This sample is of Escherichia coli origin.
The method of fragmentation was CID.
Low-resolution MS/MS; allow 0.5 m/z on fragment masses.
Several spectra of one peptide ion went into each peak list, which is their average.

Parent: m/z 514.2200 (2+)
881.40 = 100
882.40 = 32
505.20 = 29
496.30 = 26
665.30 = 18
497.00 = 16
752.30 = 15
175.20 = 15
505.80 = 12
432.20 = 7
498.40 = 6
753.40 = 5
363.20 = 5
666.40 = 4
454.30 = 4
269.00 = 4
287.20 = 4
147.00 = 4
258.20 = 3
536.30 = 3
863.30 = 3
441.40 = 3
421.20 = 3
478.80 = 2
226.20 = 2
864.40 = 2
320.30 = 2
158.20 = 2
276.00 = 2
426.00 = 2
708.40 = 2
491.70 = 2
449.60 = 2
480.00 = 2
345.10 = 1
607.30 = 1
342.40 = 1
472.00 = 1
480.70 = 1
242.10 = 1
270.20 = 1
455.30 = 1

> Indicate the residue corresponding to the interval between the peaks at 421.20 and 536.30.
It works out to 115.10, which fits aspartate (D) (residue mass 115.03).

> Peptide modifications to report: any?
Nope.

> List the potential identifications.
RYTDESEQ
P(correct): 99%
Next best: -

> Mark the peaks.
b7 (881.40), b7 M+1 (882.40), p-18^2 (505.20), b5 (665.30), b6 (752.30), b6 M+1 (753.40), y3 (363.20), b5 M+1 (666.40), y1 (147.00), y2-18 (258.20), b4 (536.30), b7-18 (863.30), b3 (421.20)

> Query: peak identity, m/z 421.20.
It is b3 at m/z 421.20: the first 3 residues (RYT), charge 1+.

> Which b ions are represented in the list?
b3, b4, b5, b6 and b7.